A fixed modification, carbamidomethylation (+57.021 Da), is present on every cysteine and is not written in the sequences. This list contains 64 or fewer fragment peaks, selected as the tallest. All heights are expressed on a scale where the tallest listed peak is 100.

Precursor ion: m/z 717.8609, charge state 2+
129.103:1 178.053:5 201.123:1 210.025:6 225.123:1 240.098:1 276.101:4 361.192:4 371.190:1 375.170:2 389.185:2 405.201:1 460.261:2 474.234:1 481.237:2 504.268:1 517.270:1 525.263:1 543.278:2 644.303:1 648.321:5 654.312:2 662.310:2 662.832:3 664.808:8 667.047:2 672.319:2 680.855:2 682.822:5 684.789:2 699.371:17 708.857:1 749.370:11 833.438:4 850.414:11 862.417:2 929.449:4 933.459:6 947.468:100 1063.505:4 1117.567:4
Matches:
  VSMGLPTTGSVEEK - very high
Molecular formula: C60H103N15O23S
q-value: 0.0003
Taxon: Chlamydomonas reinhardtii
Order not shown by the fragments: V1-M3, G9-S10, E12-K14
Peak assignments: {"y1-H2O": 129.103, "int. SMG": 276.101, "b4": 375.170, "int. SMGL": 389.185, "y3": 405.201, "y9^2": 474.234, "y4": 504.268, "int. PTTGSV": 543.278, "y6": 648.321, "prec-H2O^2": 708.857, "y7": 749.370, "y8": 850.414, "y9-H2O": 929.449, "y9": 947.468, "y11": 1117.567}

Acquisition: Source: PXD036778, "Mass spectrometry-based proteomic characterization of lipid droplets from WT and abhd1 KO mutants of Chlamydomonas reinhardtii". organism=Chlamydomonas reinhardtii. Sample conditions: material: isolated lipid droplets; treatment: nitrogen starvation; genotype: abhd1-2 knockout. Enzymatic digestion was performed using trypsin. Data were collected on Q Exactive HF.